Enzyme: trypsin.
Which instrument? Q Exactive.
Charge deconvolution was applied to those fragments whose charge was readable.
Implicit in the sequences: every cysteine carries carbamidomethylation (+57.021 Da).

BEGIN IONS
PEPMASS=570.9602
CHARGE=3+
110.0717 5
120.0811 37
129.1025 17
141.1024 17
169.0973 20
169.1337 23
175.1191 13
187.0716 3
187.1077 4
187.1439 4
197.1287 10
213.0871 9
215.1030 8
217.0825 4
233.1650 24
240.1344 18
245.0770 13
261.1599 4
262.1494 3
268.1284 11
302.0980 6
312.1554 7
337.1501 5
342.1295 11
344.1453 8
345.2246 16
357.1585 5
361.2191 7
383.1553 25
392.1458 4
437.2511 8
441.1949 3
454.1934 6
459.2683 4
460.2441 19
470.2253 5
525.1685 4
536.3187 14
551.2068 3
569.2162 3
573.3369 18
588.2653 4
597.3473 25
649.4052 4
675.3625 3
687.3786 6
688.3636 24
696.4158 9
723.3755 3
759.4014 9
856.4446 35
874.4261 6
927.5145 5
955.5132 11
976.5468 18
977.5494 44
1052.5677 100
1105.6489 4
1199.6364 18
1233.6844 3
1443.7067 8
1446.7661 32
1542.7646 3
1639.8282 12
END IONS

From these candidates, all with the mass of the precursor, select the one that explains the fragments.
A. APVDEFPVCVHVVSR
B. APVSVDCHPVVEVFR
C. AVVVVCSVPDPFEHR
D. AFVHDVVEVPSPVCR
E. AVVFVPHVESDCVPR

Candidate A. b and y ion matches: 13 for A, 5 for B, 2 for C, 2 for D and 2 for E.

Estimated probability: 0.99
Peaks accounted for: 110.0717 = imm. H | 120.0811 = imm. F | 141.1024 = a2 | 169.0973 = b2 | 175.1191 = y1 | 262.1494 = y2 | 312.1554 = int. PVD | 344.1453 = int. VDE | 357.1585 = int. PVC | 361.2191 = y3 | 392.1458 = int. DEF | 441.1949 = int. PVDE | 588.2653 = int. PVDEF | 597.3473 = y5 | 696.4158 = y6 | 856.4446 = y7 | 955.5132 = y8 | 1052.5677 = y9 | 1199.6364 = y10 | 1443.7067 = y12 | 1542.7646 = y13 | 1639.8282 = y14